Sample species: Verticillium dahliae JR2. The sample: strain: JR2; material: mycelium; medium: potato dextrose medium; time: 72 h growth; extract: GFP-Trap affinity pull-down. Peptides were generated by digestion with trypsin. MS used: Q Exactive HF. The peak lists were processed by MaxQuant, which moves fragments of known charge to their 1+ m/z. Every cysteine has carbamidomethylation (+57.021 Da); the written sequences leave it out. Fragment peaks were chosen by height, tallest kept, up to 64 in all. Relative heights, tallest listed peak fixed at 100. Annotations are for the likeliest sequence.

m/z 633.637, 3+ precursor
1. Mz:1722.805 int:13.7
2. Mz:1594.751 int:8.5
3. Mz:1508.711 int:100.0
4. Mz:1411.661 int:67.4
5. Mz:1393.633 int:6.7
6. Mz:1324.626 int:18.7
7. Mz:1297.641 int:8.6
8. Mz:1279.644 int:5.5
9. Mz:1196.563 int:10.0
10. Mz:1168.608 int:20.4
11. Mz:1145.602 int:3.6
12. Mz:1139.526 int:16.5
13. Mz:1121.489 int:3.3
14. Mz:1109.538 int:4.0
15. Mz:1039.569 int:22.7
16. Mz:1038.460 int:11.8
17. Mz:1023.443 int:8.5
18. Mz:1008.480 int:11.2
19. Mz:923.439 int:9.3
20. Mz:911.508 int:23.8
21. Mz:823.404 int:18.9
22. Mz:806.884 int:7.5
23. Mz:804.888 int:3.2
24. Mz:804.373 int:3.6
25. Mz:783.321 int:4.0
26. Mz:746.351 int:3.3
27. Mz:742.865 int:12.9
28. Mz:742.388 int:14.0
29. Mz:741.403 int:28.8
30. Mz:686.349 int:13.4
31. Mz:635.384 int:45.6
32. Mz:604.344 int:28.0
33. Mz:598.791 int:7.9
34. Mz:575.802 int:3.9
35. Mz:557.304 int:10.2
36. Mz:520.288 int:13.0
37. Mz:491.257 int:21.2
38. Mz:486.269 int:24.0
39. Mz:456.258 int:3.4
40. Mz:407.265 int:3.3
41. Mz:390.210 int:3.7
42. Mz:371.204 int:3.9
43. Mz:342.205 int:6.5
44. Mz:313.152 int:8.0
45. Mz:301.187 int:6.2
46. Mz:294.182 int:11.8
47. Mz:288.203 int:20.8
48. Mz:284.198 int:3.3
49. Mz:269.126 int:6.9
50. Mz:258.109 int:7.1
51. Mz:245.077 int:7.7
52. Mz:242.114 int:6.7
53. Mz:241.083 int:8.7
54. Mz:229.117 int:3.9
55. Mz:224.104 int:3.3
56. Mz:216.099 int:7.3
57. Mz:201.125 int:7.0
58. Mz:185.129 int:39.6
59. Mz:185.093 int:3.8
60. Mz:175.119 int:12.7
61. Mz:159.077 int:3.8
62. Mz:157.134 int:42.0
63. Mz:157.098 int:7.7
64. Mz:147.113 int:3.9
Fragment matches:
159.077,b2
175.119,y1
258.109,EGA internal
269.126,b3-H2O
371.204,y6++
390.210,y3
456.258,y8++
491.257,y4
520.288,y10++
575.802,y11-H2O++
604.344,y5
741.403,y6
806.884,y15++
911.508,y8
1039.569,y10
1168.608,y11
1279.644,y12-H2O
1297.641,y12
1594.751,y15-H2O
1722.805,y16-H2O
Best match: ASQEADEEGAGLHLTNTR (confidence 0.90)
Mods: none
Calculated monoisotopic mass: 1897.8766 Da
Matched intensity: 28%
Cleavages seen: 11 of 17
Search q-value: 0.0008
Neutral mass: 1897.889 Da
Order taken from the database: A1-S2, E4-D6, G9-A10, G11-L12, N16-T17